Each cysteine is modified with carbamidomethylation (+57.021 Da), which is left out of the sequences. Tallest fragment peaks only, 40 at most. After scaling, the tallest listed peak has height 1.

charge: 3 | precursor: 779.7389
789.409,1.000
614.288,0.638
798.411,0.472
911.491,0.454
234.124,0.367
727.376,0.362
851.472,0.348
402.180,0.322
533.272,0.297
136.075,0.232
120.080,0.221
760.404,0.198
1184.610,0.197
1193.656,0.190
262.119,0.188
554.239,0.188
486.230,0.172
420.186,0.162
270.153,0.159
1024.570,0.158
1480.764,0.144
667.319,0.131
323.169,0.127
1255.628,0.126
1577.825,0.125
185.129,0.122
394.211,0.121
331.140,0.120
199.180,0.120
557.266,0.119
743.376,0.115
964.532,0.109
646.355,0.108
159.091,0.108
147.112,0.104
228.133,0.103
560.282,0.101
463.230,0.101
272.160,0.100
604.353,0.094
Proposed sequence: NFSAIINPPQACILAIGASEDK[Label:13C(6)15N(2)]
Assignment confidence: almost certain
Modifications: a heavy SILAC label on K22
Chemical formula: C96[13C]6H165N25[15N]2O33S
Cleavages seen: 16 of 21
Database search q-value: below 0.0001
Protein match: Dihydrolipoyllysine-residue acetyltransferase component of pyruvate dehydrogenase complex, mitochondrial (DLAT, P10515)
Organism: Homo sapiens
Fragment matches: 120.080 = immonium F; 185.129 = int AI; 228.133 = int IN; 234.124 = a2; 262.119 = b2; 270.153 = y2; 272.160 = int SAI; 323.169 = int PPQ; 331.140 = b3-H2O; 394.211 = int PPQA; 402.180 = b4-H2O; 420.186 = b4; 486.230 = y4; 533.272 = b5; 554.239 = int PPQAC; 557.266 = y5; 614.288 = y6; 646.355 = b6; 667.319 = int PPQACI; 727.376 = y7; 743.376 = b7-NH3; 760.404 = b7; 789.409 = y15++; 798.411 = y8; 911.491 = y9; 1024.570 = y10; 1184.610 = y11; 1255.628 = y12; 1480.764 = y14; 1577.825 = y15

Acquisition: The sample was obtained from Homo sapiens. Sample details: strain: PC-3; material: cells; extract: streptavidin pull-down of APEX-biotinylated proteins; silac mix: light empty-vector APEX control and heavy APEX-G3BP1. enzyme=trypsin. Acquisition: HCD on Orbitrap Fusion Lumos.